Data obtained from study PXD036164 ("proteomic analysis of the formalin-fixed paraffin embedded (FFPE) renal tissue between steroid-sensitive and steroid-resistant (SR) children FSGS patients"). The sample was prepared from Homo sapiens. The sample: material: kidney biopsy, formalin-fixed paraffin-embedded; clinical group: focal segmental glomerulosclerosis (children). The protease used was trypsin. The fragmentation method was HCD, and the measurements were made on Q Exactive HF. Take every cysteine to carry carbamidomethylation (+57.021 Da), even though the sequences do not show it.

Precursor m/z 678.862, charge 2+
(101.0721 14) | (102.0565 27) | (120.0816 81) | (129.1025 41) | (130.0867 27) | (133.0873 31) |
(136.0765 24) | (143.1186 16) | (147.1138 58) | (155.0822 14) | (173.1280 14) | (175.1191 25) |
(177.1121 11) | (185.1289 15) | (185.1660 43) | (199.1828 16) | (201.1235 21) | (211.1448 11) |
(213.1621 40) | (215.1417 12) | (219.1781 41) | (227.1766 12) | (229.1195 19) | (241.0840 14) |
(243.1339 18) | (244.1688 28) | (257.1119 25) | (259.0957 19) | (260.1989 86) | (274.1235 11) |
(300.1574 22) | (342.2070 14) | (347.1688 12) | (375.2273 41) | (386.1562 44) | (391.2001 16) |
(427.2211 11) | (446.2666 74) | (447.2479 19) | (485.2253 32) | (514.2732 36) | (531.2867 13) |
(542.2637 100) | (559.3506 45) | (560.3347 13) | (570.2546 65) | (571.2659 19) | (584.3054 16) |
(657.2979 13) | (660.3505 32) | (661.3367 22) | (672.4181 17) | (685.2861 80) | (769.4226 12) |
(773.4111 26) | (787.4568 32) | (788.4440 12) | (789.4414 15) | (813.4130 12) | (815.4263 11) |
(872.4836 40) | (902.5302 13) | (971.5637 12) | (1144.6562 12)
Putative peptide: (fo)-VEEVVLEAIGDR
P(correct): 40%
Ion assignments: 102.0565 immonium E | 175.1191 y1 | 229.1195 a2 | 257.1119 b2 | 347.1688 y3 | 386.1562 b3 | 485.2253 b4 | 531.2867 y5 | 773.4111 y7 | 872.4836 y8 | 971.5637 y9